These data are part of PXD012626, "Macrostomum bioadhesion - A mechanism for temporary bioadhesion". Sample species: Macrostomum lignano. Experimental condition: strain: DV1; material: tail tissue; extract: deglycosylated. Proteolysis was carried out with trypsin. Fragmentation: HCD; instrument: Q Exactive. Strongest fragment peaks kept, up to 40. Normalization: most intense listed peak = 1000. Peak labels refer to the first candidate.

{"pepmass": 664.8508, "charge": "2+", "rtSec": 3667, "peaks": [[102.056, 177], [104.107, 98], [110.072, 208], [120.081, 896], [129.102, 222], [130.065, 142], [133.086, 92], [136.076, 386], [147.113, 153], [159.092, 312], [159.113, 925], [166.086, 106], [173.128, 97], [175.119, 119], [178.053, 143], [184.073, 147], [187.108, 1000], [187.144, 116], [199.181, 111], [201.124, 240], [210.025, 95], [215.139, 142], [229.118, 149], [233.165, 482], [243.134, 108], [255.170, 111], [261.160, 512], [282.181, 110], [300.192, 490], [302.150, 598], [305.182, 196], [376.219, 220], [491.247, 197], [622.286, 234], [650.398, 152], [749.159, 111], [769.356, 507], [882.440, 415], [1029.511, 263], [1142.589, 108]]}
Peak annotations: 147.113 -> y1 +K; 305.182 -> y3 +SA; 376.219 -> y4 +A; 491.247 -> y5 +D; 622.286 -> y6 +M; 769.356 -> y7 +F; 882.440 -> y8 +L; 1029.511 -> y9 +F; 1142.589 -> y10 +L; 187.108 -> b2 +SV; 300.192 -> b3 +L; 129.102 -> y1-H2O; 201.124 -> y2-NH3; 282.181 -> b3-H2O; 159.113 -> a2; 233.165 -> int. LF-CO; 261.160 -> int. LF; 120.081 -> immonium F
Possible sequences:
  SVLFLFMDASAK - 0.99
Mods: none; Molecular formula: C62H97N13O17S; Share of listed intensity explained: 66%; Backbone bonds with an ion: 9 of 11; Protein match: VWFA domain-containing protein (BOX15_Mlig025149g2, A0A267H255); Organism: Macrostomum lignano